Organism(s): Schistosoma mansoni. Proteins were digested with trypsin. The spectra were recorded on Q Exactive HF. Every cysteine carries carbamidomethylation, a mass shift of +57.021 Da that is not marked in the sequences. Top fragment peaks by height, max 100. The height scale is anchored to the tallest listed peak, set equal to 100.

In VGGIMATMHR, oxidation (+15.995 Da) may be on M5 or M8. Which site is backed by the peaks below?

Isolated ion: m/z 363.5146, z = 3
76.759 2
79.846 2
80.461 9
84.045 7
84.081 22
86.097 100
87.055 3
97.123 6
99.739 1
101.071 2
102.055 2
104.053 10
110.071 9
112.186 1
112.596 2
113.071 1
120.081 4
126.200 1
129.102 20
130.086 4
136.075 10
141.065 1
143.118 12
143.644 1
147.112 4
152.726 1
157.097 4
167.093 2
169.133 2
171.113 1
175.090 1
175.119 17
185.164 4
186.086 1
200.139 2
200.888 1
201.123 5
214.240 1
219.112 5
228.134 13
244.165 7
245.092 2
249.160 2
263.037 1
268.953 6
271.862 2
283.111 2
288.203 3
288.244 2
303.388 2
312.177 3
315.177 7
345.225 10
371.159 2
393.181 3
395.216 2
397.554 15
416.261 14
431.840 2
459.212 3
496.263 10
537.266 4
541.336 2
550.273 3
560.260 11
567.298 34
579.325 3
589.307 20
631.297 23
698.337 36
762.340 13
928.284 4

What is seen for y3+ at 459.212, y4+ at 560.260 and y5+ at 631.297 fits M8 and does not fit M5. The location is M8: VGGIMATM(+15.99)HR.

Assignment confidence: very high, 99%
Annotated peaks: 86.097 -> immonium L/I, 104.053 -> immonium M, 110.071 -> immonium H, 129.102 -> a2+, 157.097 -> b2+, 175.119 -> y1+, 228.134 -> int GGI, 312.177 -> y2+, 395.216 -> y3-CH4SO+, 459.212 -> y3+, 496.263 -> y4-CH4SO+, 560.260 -> y4+, 567.298 -> y5-CH4SO+, 631.297 -> y5+, 698.337 -> y6-CH4SO+, 762.340 -> y6+